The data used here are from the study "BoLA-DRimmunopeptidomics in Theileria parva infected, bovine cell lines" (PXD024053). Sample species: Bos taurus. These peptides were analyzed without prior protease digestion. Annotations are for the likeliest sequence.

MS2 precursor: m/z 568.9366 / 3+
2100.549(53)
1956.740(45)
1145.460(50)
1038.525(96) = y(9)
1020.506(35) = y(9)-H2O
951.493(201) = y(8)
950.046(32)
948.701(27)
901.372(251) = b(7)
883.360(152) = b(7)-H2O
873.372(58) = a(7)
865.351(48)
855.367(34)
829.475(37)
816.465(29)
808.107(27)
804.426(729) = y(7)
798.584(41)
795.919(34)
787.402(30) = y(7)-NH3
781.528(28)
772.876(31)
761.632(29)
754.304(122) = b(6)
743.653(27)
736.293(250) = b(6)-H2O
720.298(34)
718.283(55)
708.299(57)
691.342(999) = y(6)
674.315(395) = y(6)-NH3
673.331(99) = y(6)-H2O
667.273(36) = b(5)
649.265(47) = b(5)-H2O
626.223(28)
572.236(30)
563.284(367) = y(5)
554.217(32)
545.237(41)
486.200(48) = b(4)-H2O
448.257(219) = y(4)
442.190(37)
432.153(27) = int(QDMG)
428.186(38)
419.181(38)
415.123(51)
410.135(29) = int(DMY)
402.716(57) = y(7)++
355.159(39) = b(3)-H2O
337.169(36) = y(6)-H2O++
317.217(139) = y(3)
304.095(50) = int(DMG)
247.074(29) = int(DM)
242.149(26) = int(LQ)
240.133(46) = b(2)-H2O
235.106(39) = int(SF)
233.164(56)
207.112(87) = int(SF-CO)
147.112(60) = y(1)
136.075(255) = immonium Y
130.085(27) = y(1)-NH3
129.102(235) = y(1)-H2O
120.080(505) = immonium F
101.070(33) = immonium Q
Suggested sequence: EKDMYSFLQDMGLK
Confidence in the match: 99%
Not ruled out: nothing close
PTMs: none
Elemental formula: C75H117N17O24S2
Explained intensity: 85%
Backbone bonds with an ion: 8 of 13
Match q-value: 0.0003
From protein: Alpha-2-macroglobulin (A2M, Q7SIH1)
Taxon: Bos taurus
Measured neutral mass: 1703.788 Da
Order not fixed by the main ion series: E1-Y5, G12-L13